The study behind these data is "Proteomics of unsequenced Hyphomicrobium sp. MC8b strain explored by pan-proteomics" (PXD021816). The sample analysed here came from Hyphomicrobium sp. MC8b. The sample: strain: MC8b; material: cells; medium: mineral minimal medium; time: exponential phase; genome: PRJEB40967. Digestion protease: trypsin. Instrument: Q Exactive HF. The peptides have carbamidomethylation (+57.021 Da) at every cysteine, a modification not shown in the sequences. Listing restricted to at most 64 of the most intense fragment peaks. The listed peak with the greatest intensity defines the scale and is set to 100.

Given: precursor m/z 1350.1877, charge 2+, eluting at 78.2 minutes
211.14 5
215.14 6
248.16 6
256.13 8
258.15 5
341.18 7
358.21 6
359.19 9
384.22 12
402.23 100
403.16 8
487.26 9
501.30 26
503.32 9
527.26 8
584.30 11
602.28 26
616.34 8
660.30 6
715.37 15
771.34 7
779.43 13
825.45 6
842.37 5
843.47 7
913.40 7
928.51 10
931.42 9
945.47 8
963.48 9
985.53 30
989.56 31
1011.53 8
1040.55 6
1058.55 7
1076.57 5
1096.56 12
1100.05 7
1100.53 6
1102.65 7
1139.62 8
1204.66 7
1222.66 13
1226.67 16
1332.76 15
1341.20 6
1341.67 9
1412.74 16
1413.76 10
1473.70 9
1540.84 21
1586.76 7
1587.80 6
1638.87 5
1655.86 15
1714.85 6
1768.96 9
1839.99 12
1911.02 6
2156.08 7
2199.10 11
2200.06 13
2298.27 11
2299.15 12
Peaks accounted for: 248.16 y2; 402.23 y4; 501.30 y5; 616.34 y6; 1839.99 y17; 1911.02 y18; 258.15 b3; 359.19 b4; 660.30 b6; 1100.05 b20++; 384.22 y4-H2O; 1011.53 y19-H2O++; 341.18 b4-H2O; 527.26 b5-H2O; 771.34 b7-H2O; 842.37 b8-H2O; 1341.20 parent-H2O++; 1341.67 parent-NH3++; 256.13 internal PGT; 403.16 internal TWD
Possible identities: {"SGITWDEASLDKWLQGPAKDVPGTK": "90%"}
Modifications: none | Monoisotopic mass: 2698.3602 Da | Mass error: +0.2 ppm | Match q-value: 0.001 | Source protein: Cytochrome c (SAMN04488557_3871, A0A1I7NVY4) | Protein positions: 71-95 | Measured neutral mass: 2698.361 Da | Residues whose order the peaks leave open: S1-I3, W5-D6, S9-K19, P22-G23, T24-K25